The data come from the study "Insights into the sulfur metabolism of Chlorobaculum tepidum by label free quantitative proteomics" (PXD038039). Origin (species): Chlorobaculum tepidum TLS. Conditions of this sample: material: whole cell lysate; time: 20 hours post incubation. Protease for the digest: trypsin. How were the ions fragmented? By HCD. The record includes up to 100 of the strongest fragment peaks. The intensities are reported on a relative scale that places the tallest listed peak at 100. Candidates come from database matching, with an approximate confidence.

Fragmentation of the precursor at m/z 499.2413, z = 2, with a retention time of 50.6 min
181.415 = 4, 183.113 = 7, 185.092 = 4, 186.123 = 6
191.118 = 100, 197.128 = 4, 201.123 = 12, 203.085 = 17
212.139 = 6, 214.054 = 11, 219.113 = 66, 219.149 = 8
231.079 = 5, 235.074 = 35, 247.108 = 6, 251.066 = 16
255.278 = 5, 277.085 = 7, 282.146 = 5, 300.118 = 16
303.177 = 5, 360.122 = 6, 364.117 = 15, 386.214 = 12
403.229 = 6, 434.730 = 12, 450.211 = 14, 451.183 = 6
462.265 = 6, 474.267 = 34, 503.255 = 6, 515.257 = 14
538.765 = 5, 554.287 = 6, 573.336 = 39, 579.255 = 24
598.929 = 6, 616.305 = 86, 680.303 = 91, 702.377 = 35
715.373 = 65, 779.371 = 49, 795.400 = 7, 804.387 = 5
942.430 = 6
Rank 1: AFVTEM[+15.9949]QR
Confidence: 0.99
Modified residues: oxidation on M6 | Elemental formula: C42H68N12O14S | Theoretical neutral mass: 996.4699 Da | Error: -1.8 ppm | Share of listed intensity explained: 58% | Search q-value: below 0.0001 | Source protein: Probable endonuclease 4 (nfo, Q8KFL0) | Taxon: Chlorobaculum tepidum | Measured neutral mass: 996.468 Da
Ions assigned: 191.118 is a2, 219.113 is b2, 303.177 is y2, 386.214 is y3-CH4SO, 450.211 is y3, 515.257 is y4-CH4SO, 579.255 is y4, 616.305 is y5-CH4SO, 680.303 is y5, 715.373 is y6-CH4SO, 779.371 is y6
Likely also present: M[+15.9949]M[+15.9949]EVAIDR, 2+, precursor 498.73. Ions: 403.229 is y3, 474.267 is y4, 573.336 is y5, 702.377 is y6